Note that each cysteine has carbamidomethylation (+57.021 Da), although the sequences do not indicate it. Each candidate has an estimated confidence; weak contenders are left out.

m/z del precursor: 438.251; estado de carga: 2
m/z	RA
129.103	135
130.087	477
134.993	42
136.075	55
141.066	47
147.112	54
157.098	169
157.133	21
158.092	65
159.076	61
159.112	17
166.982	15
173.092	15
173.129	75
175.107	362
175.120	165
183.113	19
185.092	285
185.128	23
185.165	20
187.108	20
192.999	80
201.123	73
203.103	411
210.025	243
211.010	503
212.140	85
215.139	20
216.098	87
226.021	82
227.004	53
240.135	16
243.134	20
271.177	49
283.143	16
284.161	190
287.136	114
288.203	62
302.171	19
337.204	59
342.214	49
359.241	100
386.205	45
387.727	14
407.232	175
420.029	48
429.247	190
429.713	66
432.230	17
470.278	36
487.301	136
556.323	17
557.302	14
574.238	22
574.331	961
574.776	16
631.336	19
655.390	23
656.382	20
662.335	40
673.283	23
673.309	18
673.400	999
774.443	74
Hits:
- TTVSQALR: 0.99
Mods: none
Molecular formula: C36H66N12O13
Explained intensity: 64%
Backbone bonds with an ion: 7 of 7
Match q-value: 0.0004
Taxon: Dictyostelium discoideum
Precursor neutral mass: 874.487 Da
Peak assignments: 175.120 is y(1) +R, 288.203 is y(2) +L, 359.241 is y(3) +A, 487.301 is y(4) +Q, 574.331 is y(5) +S, 673.400 is y(6) +V, 337.204 is y(6)^2+, 774.443 is y(7) +T, 387.727 is y(7)^2+, 203.103 is b(2) +TT, 302.171 is b(3) +V, 158.092 is y(1)-17, 271.177 is y(2)-17, 342.214 is y(3)-17, 470.278 is y(4)-17, 556.323 is y(5)-18, 557.302 is y(5)-17, 655.390 is y(6)-18, 185.092 is b(2)-18, 284.161 is b(3)-18, 175.107 is a(2), 429.247 is parent-18^2+, 157.133 is int. AL-28, 159.112 is int. VS-28, 173.129 is int. TV-28, 183.113 is int. TV-18, 185.128 is int. AL, 187.108 is int. VS, 201.123 is int. TV, 216.098 is int. SQ, 287.136 is int. SQA, 386.205 is int. VSQA

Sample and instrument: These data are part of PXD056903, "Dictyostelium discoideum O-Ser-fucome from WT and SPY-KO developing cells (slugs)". Species sampled: Dictyostelium discoideum. Enzymatic digestion was performed using trypsin. Precursors were fragmented using HCD; instrument: Q Exactive Plus.